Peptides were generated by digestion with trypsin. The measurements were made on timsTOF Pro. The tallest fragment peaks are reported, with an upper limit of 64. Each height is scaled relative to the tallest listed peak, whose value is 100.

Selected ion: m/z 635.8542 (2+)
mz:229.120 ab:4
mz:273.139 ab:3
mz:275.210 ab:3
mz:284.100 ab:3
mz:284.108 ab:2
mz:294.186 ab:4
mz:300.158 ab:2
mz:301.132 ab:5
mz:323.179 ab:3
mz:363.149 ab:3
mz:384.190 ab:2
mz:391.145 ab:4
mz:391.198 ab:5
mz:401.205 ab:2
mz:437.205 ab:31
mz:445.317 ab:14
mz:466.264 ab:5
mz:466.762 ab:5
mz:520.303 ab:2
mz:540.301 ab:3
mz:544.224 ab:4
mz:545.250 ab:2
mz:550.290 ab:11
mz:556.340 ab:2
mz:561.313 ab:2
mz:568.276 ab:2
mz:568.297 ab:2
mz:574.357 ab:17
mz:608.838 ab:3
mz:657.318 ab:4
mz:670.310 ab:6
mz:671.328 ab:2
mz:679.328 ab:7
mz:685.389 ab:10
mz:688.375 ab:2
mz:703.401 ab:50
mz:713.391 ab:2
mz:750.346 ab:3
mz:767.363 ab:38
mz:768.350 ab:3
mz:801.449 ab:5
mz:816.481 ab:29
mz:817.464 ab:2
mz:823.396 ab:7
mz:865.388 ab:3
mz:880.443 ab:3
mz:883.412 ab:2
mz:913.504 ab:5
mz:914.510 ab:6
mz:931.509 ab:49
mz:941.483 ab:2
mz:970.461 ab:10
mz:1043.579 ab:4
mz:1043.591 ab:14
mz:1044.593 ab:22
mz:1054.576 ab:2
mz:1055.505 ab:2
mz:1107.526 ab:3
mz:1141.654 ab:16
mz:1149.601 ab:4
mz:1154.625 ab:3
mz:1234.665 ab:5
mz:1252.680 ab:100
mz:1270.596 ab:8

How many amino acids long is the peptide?
11 amino acid residues.

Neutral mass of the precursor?
Computed: 1269.694 Da. Method: (m/z − 1.00728) × 2.

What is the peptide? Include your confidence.
* EPIDIEEGIKK, 0.99

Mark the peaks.
* 229.120 = ID internal
* 275.210 = y2
* 300.158 = EGI internal
* 437.205 = b4-H2O
* 445.317 = y4
* 466.264 = y8++
* 466.762 = y8++ isotope
* 550.290 = b5-H2O
* 556.340 = y5-H2O
* 568.297 = b5
* 574.357 = y5
* 679.328 = b6-H2O
* 685.389 = y6-H2O
* 703.401 = y6
* 816.481 = y7
* 865.388 = b8-H2O
* 883.412 = b8
* 913.504 = y8-H2O
* 931.509 = y8
* 1044.593 = y9
* 1141.654 = y10

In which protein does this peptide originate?
Succinate--CoA ligase [ADP-forming] subunit beta, mitochondrial (SUCLA2, Q9P2R7), residues 206 to 216.